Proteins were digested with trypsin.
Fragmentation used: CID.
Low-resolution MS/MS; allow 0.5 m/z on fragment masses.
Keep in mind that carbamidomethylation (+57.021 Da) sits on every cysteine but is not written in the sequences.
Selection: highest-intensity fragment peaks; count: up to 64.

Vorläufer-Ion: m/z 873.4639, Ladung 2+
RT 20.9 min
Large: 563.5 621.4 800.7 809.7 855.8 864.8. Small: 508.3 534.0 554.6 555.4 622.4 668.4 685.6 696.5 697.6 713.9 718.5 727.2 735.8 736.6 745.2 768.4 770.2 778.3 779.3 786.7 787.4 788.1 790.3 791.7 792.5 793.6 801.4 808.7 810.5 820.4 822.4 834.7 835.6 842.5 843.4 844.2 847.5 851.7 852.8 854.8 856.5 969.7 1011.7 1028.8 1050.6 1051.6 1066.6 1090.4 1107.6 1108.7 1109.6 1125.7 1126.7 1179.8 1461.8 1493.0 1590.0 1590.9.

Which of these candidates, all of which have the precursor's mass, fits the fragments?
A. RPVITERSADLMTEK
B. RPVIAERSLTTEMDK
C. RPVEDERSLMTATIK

Answer: A

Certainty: 99%
Peak identities: b10^2 at 563.5, y5 at 621.4, y5 isotope at 622.4, b6 at 696.5, b6 isotope at 697.6, y6 at 736.6, b14-H2O^2 at 791.7, b14^2 at 800.7, precursor-H2O^2 at 864.8, y9 at 1050.6, y9 isotope at 1051.6, b10-H2O at 1107.6, b10-NH3 at 1108.7, b10-NH3 isotope at 1109.6, b10 at 1125.7, b10 isotope at 1126.7, y14 at 1590.0, y14 isotope at 1590.9